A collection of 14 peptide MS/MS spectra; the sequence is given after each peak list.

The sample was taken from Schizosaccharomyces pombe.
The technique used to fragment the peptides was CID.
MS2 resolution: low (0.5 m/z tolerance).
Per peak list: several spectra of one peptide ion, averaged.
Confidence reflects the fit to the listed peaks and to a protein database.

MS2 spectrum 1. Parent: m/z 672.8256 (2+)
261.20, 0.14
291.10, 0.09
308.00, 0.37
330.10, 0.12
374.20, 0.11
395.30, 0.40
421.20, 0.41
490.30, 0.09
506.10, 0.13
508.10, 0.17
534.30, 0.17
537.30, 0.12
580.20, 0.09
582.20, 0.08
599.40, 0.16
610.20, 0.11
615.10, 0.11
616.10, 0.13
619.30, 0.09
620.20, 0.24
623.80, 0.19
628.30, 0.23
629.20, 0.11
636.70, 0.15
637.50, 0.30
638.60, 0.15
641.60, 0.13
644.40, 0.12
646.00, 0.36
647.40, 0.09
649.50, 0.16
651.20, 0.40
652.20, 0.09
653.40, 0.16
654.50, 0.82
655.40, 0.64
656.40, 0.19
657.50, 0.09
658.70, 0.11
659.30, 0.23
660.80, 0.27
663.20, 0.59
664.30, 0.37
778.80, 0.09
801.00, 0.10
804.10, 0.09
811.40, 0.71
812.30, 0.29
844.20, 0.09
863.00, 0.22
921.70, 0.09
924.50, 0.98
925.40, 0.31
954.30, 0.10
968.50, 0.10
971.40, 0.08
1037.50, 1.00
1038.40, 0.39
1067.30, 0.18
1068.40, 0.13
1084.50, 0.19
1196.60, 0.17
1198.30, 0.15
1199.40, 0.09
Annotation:
y2: 261.20
y3: 374.20
y4: 537.30
y5: 651.20
y6: 811.40
y7: 924.50
y8: 1037.50
y9++: 599.40
b2: 308.00
b3: 421.20
b4: 534.30
b7: 971.40
b8: 1084.50
b7-NH3: 954.30
y5 isotope: 652.20
y6 isotope: 812.30
y7 isotope: 925.40
y8 isotope: 1038.40
Match: FC[+57.0215]IIC[+57.0215]NYINK (0.99)
Calculated mass: 1343.6366 Da | Intensity explained: 41%

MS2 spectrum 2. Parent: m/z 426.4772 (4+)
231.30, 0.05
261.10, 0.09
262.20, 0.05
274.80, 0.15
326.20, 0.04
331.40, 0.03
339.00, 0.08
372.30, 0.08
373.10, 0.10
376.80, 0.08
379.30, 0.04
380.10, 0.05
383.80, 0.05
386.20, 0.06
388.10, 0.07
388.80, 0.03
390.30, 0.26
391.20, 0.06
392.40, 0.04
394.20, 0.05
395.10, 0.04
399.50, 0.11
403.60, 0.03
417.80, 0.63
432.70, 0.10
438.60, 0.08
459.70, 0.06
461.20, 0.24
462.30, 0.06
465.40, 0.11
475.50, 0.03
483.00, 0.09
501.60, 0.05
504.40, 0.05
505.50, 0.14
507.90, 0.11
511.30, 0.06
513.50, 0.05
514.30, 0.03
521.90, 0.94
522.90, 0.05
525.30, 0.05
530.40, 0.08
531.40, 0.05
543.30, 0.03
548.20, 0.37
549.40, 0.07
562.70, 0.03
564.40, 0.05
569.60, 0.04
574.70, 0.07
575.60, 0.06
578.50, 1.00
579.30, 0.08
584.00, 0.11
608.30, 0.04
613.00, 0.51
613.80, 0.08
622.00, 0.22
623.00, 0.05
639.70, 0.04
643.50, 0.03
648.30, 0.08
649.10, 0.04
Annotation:
y3: 390.30
y4: 461.20
y5: 548.20
y5++: 274.80
y11++: 584.00
b6: 608.30
b9++: 465.40
b10++: 521.90
b11++: 578.50
b12++: 622.00
y3-NH3: 373.10
b12-H2O++: 613.00
y12+++ or b13-H2O+++: 432.70
y4 isotope: 462.30
Match: GNHVEALHALLSAQDK (0.99)
Calculated mass: 1701.8798 Da | Intensity explained: 54%

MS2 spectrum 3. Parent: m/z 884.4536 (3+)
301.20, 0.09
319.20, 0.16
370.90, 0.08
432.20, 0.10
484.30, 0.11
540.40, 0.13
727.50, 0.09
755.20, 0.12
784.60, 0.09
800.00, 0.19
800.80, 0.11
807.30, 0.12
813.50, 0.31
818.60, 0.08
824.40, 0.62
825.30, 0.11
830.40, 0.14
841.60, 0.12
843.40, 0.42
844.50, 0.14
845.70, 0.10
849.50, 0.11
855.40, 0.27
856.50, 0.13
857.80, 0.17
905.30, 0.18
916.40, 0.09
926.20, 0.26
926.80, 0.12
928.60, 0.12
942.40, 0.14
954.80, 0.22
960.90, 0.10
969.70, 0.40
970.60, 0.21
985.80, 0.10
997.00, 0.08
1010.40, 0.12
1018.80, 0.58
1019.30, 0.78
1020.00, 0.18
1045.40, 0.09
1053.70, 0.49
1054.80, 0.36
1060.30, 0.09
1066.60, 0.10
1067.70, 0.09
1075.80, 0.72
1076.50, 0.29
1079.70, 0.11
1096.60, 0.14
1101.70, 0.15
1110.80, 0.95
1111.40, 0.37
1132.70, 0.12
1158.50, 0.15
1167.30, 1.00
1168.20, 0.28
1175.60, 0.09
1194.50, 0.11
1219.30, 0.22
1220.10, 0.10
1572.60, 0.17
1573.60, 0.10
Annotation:
y2: 319.20
y3: 432.20
y7: 843.40
y8: 942.40
y9: 1079.70
y9++: 540.40
y10: 1194.50
y14++: 800.00
y15++: 857.80
y16++: 926.20
y17++: 969.70
y18++: 1019.30
y19++: 1075.80
y20+++: 755.20
y21++: 1175.60
y22++: 1219.30
y22+++: 813.50
b15: 1572.60
b16++: 855.40
b17++: 905.30
b18++: 954.80
b19++: 1018.80
b21++: 1110.80
b22++: 1167.30
b23+++: 824.40
y2-H2O: 301.20
b5-H2O: 484.30
b21-H2O++: 1101.70
b23-NH3+++: 818.60
b10 or b20++: 1053.70
y7 isotope: 844.50
b15 isotope: 1573.60
Match: DVSSIIVSHDSGFLDHVVQAIIHY (0.99)
Calculated mass: 2650.3391 Da | Intensity explained: 68%

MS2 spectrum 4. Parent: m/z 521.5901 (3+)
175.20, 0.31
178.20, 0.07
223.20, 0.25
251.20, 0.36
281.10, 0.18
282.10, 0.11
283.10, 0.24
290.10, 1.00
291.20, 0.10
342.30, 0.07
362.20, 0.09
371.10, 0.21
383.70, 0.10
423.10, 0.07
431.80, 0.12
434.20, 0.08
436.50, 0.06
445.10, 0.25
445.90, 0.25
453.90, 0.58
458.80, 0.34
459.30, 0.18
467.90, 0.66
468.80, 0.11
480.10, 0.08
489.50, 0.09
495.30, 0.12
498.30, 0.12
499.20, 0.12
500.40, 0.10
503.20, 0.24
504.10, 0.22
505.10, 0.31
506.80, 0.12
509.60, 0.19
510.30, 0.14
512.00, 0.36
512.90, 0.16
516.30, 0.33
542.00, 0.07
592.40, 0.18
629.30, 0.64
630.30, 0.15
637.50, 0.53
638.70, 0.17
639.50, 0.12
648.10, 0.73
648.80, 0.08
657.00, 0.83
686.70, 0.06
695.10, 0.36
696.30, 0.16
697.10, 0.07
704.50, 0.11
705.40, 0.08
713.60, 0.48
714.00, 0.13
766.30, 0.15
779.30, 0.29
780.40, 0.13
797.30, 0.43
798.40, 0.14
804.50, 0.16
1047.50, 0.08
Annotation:
y1: 175.20
y2: 290.10
y4: 516.30
y5: 629.30
y6: 766.30
y6++: 383.70
y7++: 434.20
y9++: 542.00
y10++: 592.40
y11++: 657.00
y12++: 713.60
b2: 251.20
b7: 797.30
b8++: 467.90
b9: 1047.50
b11++: 637.50
b12++: 695.10
y4-H2O: 498.30
y4-NH3: 499.20
b3-H2O: 362.20
b8-H2O++: 458.80
a2: 223.20
y5 isotope: 630.30
b7 isotope: 798.40
Match: HIETTNTHLPEDR (0.99)
Calculated mass: 1561.7485 Da | Intensity explained: 53%

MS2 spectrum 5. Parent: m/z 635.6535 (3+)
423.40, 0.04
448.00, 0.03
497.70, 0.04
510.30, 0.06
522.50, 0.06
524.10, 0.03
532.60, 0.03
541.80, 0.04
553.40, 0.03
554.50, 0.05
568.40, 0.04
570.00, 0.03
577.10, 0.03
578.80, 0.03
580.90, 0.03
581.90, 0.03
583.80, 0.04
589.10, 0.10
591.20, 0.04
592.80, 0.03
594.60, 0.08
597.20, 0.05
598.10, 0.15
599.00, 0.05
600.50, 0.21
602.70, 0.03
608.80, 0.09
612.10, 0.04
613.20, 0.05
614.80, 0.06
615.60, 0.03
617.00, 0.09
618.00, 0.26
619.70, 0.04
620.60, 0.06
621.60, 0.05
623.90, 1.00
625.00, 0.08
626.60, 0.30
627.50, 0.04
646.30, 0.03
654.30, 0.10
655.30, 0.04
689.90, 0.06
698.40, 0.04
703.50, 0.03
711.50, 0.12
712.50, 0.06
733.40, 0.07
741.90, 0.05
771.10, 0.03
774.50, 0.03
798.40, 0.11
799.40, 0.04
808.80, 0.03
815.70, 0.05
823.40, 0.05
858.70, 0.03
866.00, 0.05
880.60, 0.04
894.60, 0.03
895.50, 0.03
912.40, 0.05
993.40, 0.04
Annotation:
y4: 510.30
y6: 654.30
y7: 711.50
y8: 798.40
y9: 912.40
y11++: 541.80
b8: 823.40
b13++: 626.60
b12++ or y12++: 598.10
y6 isotope: 655.30
y7 isotope: 712.50
y8 isotope: 799.40
Match: ETHLASAIGLNSGGSSFTR (0.99)
Calculated mass: 1903.9388 Da | Intensity explained: 24%

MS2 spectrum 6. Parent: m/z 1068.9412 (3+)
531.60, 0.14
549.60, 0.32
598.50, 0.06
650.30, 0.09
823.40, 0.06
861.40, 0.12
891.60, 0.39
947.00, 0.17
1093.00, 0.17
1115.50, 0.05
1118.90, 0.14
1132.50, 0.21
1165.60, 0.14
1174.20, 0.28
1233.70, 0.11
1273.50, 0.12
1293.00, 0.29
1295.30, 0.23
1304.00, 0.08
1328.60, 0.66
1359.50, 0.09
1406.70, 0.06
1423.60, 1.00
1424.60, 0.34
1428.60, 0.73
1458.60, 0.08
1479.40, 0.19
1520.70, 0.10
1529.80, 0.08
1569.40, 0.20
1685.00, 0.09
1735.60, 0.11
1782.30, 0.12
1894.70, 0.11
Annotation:
y5: 549.60
y8: 861.40
y11: 1132.50
y13: 1359.50
y14: 1458.60
y16: 1685.00
y17++: 891.60
y21++: 1118.90
y24++: 1304.00
b6: 598.50
b13: 1423.60
b14: 1520.70
b24++: 1293.00
b25++: 1328.60
b27++: 1428.60
b28++: 1479.40
b29++: 1529.80
y11-NH3: 1115.50
y22-H2O++: 1174.20
y24-H2O++: 1295.30
b8-NH3: 823.40
b11-NH3: 1165.60
b13-NH3: 1406.70
y18-NH3++ or y18-H2O++: 947.00
b13 isotope: 1424.60
Match: GIVTNILEENVLQPLLVNISAIQLAAETTK (0.90)
Calculated mass: 3203.8017 Da | Intensity explained: 84%

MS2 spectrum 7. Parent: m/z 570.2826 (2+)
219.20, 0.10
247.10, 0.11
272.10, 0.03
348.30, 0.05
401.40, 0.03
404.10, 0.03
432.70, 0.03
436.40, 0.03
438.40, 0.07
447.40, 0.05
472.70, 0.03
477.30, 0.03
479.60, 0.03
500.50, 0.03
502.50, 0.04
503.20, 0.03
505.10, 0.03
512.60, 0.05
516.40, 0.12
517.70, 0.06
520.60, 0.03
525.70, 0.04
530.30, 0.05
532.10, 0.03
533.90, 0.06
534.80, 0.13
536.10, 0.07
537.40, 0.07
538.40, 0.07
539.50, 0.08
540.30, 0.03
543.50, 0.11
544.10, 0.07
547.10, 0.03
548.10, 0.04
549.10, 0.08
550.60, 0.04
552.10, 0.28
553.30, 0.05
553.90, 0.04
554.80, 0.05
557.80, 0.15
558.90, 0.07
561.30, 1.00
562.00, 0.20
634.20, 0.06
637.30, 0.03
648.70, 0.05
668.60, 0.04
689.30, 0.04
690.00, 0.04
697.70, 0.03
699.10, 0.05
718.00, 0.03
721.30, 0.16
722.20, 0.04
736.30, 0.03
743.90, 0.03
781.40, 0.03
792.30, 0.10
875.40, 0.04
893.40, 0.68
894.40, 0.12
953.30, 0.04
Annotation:
y6: 634.20
y7: 721.30
y8: 792.30
y9: 893.40
b2: 247.10
b3: 348.30
b7: 736.30
y9-H2O: 875.40
a2: 219.20
precursor-H2O++: 561.30
precursor-NH3++: 562.00
y7 isotope: 722.20
y9 isotope: 894.40
Match: FVTASDDGSLK (0.99)
Calculated mass: 1138.5506 Da | Intensity explained: 49%

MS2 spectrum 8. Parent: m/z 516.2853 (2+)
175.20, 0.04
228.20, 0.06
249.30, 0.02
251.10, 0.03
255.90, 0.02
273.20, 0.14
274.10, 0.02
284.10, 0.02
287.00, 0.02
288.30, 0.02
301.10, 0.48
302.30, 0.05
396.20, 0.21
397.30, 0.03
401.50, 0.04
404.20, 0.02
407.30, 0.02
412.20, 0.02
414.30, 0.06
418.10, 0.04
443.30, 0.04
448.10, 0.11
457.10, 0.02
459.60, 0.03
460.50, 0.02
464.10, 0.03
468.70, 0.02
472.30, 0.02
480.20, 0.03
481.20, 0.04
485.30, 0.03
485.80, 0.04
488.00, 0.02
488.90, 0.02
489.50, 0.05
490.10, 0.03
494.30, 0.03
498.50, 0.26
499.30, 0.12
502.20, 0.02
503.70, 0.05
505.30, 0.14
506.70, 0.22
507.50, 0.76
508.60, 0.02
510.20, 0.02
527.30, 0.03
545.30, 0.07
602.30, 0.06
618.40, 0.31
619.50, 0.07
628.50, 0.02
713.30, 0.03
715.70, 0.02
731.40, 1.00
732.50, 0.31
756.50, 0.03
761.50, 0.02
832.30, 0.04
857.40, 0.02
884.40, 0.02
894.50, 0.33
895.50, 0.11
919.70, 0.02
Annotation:
y1: 175.20
y3: 404.20
y4: 505.30
y5: 618.40
y6: 731.40
y7: 894.50
y7++: 448.10
b2: 301.10
b3: 414.30
b4: 527.30
b5: 628.50
b6: 756.50
b3-H2O: 396.20
a2: 273.20
precursor-H2O++: 507.50
b3-H2O isotope: 397.30
y5 isotope: 619.50
y6 isotope: 732.50
y7 isotope: 895.50
Match: HYLLTQTR (0.99)
Calculated mass: 1030.5560 Da | Intensity explained: 70%

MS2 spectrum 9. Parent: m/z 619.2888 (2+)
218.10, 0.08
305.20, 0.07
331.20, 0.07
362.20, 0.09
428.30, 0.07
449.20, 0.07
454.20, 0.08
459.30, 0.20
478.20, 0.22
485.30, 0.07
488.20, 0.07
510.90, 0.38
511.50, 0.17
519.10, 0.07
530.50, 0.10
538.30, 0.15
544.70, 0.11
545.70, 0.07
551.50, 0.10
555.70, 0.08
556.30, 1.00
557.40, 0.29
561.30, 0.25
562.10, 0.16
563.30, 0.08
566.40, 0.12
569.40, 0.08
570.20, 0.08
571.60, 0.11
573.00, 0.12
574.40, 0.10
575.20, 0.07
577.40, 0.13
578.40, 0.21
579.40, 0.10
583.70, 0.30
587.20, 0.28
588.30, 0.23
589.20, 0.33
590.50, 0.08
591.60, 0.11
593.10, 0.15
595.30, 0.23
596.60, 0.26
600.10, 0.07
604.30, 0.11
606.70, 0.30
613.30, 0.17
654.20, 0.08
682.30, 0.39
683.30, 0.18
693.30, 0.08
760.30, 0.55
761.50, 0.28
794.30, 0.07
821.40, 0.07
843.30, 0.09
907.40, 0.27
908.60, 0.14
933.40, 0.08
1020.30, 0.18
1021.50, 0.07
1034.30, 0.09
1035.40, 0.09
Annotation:
y3: 305.20
y4: 362.20
y5: 459.30
y6: 556.30
y7: 613.30
y8: 760.30
y9: 907.40
y9++: 454.20
y10++: 510.90
b2: 218.10
b3: 331.20
b4: 478.20
b6: 682.30
b9: 933.40
b10: 1034.30
y6-H2O: 538.30
y7-H2O: 595.30
a6: 654.20
y6 isotope: 557.40
b6 isotope: 683.30
y9 isotope: 908.60
Match: GC[+57.0215]LM[+15.9949]FGPPGTGK (0.99)
Calculated mass: 1236.5631 Da | Intensity explained: 46%

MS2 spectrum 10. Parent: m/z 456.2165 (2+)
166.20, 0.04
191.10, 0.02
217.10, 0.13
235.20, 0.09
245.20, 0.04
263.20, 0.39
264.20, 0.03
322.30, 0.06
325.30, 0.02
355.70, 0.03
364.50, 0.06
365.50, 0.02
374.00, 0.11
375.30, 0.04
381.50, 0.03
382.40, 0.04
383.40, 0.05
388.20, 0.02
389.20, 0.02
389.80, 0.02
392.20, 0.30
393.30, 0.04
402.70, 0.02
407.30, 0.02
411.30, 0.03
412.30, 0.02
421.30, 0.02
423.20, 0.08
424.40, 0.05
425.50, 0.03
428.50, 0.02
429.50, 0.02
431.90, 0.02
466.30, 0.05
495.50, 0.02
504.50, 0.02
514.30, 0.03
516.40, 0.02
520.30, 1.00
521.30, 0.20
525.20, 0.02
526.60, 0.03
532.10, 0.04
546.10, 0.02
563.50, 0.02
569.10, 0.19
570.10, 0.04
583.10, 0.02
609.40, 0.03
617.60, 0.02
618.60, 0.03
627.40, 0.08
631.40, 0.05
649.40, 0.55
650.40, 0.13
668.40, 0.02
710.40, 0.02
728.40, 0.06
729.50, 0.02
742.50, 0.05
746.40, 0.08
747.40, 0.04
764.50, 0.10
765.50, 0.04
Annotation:
y1: 166.20
y2: 322.30
y3: 423.20
y4: 520.30
y5: 649.40
y6: 764.50
b2: 263.20
b3: 392.20
y5-H2O: 631.40
b2-H2O: 245.20
b6-H2O: 728.40
a2: 235.20
b3 isotope: 393.30
y4 isotope: 521.30
y5 isotope: 650.40
y6 isotope: 765.50
Match: FDEPTRF (0.99)
Calculated mass: 910.4185 Da | Intensity explained: 64%

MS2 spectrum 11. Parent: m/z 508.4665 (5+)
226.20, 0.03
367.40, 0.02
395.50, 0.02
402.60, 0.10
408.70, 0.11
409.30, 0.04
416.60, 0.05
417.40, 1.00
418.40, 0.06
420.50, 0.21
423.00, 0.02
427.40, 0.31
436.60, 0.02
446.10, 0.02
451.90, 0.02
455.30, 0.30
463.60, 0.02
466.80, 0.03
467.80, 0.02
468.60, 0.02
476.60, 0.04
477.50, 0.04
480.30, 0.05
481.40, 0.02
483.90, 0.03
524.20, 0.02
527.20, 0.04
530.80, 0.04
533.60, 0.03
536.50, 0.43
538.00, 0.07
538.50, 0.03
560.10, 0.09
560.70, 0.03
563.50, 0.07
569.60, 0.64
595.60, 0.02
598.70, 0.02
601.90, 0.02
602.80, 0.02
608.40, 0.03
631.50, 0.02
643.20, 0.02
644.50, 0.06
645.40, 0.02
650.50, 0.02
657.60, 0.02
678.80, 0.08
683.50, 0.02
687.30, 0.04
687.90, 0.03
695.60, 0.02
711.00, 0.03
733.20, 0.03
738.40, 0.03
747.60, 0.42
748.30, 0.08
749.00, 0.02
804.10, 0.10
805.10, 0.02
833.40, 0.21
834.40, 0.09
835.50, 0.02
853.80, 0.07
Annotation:
y3: 409.30
y4: 480.30
y5: 608.40
y7: 833.40
y7++: 417.40
b12++: 678.80
b13++: 747.60
b14++: 804.10
b14+++: 536.50
b15+++: 569.60
y7 isotope: 834.40
Match: C[+57.0215]ENAHVLLHPGQHIVPQQAVYK (0.99)
Calculated mass: 2537.2961 Da | Intensity explained: 54%

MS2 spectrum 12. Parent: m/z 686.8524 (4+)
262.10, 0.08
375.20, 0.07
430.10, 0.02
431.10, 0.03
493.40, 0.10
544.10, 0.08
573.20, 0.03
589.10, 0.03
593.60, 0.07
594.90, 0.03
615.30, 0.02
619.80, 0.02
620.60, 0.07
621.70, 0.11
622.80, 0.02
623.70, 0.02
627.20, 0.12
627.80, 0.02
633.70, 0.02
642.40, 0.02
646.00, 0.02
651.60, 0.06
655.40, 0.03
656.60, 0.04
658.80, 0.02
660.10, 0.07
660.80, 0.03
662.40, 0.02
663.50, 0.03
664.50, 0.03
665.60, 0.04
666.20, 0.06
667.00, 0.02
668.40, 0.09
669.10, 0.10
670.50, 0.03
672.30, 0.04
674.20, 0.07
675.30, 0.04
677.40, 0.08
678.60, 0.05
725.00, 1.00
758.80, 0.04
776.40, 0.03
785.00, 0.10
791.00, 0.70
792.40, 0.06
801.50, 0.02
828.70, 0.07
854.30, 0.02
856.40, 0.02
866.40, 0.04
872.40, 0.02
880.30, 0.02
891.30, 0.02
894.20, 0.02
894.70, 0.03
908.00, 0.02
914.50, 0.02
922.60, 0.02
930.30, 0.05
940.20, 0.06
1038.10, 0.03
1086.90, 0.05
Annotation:
y9++: 493.40
y17+++: 627.20
y19++: 1038.10
y20+++: 725.00
y22+++: 791.00
b3: 375.20
b5: 573.20
b8: 866.40
Match: FNLPTPPVPPALC[+57.0215]HAFPPGPNNPHR (0.90)
Calculated mass: 2743.3805 Da | Intensity explained: 47%

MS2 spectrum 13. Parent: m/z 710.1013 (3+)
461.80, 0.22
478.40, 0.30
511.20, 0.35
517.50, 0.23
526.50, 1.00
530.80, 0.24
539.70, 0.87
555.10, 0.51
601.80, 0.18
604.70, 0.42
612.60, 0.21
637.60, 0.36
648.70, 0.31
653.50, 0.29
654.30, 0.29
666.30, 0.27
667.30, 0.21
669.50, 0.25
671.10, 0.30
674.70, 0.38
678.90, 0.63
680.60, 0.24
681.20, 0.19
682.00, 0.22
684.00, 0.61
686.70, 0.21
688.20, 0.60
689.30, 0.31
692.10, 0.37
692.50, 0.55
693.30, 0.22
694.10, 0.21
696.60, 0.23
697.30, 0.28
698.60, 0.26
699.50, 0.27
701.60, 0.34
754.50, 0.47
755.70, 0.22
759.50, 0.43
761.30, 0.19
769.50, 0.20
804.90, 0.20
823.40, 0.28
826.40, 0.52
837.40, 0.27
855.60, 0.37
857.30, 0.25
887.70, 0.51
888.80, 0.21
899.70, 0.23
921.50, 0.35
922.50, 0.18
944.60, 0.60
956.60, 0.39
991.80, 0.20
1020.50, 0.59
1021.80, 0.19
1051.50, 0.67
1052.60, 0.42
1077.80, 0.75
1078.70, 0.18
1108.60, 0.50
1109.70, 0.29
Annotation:
y4: 478.40
y6: 754.50
y7: 855.60
y9: 1051.50
y10: 1108.60
y10++: 555.10
y11++: 604.70
y16++: 887.70
y19+++: 686.70
b9: 921.50
b10: 1020.50
b10++: 511.20
b11++: 539.70
b13++: 637.60
b14++: 688.20
b15++: 769.50
b16++: 826.40
b17++: 899.70
y7-H2O or y15++: 837.40
b19++ or y18-H2O++: 991.80
b9 isotope: 922.50
y9 isotope: 1052.60
y10 isotope: 1109.70
Match: AGIITRPVLVGPVTYLFIAK (0.99)
Calculated mass: 2127.2820 Da | Intensity explained: 42%

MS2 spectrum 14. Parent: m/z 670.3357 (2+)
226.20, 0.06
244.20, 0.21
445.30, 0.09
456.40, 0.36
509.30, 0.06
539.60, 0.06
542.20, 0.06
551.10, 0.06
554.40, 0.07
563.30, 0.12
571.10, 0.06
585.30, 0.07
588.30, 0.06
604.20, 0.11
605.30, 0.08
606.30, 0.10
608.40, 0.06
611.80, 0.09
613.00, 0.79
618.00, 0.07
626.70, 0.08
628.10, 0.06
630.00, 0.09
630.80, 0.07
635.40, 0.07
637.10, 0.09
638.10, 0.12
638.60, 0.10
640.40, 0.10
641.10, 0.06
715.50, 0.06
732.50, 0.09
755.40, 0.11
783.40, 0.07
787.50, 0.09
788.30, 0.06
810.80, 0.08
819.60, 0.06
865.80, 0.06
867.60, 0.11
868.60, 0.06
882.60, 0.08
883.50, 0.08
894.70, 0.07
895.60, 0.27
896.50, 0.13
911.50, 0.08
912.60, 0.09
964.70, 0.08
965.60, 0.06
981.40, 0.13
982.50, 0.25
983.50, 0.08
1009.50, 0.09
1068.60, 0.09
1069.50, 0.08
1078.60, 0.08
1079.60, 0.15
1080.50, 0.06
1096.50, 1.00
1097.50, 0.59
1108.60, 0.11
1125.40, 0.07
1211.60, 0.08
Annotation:
y2: 244.20
y4: 445.30
y5: 608.40
y6: 755.40
y7: 911.50
y7++: 456.40
y9++: 563.30
y10++: 613.00
b5: 585.30
b6: 732.50
b7: 895.60
b8: 982.50
b9: 1096.50
y2-H2O: 226.20
y8-NH3: 1009.50
y9-NH3: 1108.60
b6-NH3: 715.50
b9-H2O: 1078.60
b9-NH3: 1079.60
b7 isotope: 896.50
b8 isotope: 983.50
b9-NH3 isotope: 1080.50
b9 isotope: 1097.50
Match: DVVDRFYSNPK (0.99)
Calculated mass: 1338.6568 Da | Intensity explained: 60%